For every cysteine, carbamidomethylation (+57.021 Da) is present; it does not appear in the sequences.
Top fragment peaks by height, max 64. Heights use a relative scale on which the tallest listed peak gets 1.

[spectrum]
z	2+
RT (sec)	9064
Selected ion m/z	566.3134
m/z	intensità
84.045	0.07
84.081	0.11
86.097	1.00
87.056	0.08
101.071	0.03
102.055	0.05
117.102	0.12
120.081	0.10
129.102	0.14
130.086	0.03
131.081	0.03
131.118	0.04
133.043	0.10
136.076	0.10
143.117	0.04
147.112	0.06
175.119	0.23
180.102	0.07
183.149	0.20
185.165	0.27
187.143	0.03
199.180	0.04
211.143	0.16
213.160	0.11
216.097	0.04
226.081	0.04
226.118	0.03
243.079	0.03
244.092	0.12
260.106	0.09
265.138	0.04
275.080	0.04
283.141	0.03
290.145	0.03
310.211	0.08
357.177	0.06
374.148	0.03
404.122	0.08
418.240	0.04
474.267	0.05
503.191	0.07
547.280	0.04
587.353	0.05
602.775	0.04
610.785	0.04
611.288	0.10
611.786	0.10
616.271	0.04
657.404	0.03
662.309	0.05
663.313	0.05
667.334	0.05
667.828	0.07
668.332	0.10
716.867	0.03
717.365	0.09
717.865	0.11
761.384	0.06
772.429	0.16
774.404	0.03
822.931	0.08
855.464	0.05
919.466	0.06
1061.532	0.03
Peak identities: 84.045 is Imm-Q-17; 86.097 is Imm-L/I; 101.071 is Imm-Q; 175.119 is y(1); 185.165 is a(2); 213.160 is b(2); 357.177 is internal QID; 474.267 is y(4); 587.353 is y(5); 772.429 is y(7); 855.464 is y(8)-64; 919.466 is y(8)
Top candidate: VLM(+15.99)GQIDLAR
Reliability: 0.99
PTMs: oxidation on M3 | Formula: C48H86N14O15S | Monoisotopic mass: 1130.6118 Da | Precursor error: +0.4 ppm | Explained intensity: 38% | Backbone bonds with an ion: 5 of 9 | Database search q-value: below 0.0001 | From protein: Xaa-Pro aminopeptidase 1 (TRIADDRAFT_64367, B3SBN7) | Measured neutral mass: 1130.612 Da
Looks chimeric with: VCNEIPIVLCGNKVDEKDR/4 at m/z 565.29, with 260.106 is b(2); 290.145 is y(2); 374.148 is b(3); 418.240 is y(3); 503.191 is b(4); 547.280 is y(4); 616.271 is b(5); 662.309 is y(5)

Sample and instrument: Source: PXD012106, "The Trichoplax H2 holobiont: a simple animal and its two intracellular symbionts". The sample was obtained from Trichoplax sp. H2. Metaproteomics of whole Trichoplax H2 animals hosting two intracellular bacterial symbionts. Pooled samples of 10 or 30 individuals were analysed to characterise symbiont physiology. No experimental contrast between conditions is designed. Conditions of this sample: material: whole animals. Digest: trypsin. The peptide ions were fragmented by HCD; the mass spectrometer was Q Exactive.